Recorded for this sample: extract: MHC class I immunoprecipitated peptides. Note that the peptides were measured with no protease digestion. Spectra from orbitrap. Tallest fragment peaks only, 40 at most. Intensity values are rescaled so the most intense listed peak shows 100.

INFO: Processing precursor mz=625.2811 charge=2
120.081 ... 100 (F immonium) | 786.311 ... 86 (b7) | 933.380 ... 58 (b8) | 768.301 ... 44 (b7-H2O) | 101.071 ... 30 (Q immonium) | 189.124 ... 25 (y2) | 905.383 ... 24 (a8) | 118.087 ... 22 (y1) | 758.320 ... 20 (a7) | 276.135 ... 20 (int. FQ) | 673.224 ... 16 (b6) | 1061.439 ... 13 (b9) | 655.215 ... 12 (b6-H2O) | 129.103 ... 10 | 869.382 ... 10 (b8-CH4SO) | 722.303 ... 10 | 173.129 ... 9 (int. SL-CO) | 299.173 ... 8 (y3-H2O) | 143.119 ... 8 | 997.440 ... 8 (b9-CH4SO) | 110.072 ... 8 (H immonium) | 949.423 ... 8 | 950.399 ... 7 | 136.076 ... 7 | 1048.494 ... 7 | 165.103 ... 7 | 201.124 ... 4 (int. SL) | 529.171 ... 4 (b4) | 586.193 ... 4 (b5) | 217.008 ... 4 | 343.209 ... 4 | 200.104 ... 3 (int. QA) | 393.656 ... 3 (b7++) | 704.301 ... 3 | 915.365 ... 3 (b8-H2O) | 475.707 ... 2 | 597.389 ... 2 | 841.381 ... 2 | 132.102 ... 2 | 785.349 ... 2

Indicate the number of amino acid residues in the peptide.
Number of residues: 11.

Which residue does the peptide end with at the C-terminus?
V (valine).

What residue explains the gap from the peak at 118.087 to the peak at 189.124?
Here the gap is 71.037, a match for alanine (A) with its residue mass of 71.037.

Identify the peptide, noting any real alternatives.
M[Oxidation]EHDGSLFQAV
P(correct): 0.99
Lower-ranked matches: n/a

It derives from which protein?
Hypoxia-inducible factor 1-alpha (HIF1A, Q16665), residues 722 to 732.

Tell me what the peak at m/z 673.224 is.
m/z 673.224 corresponds to b6, i.e. the first 6 residues (MEHDGS), charge 1+.

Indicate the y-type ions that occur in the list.
y1 and y2.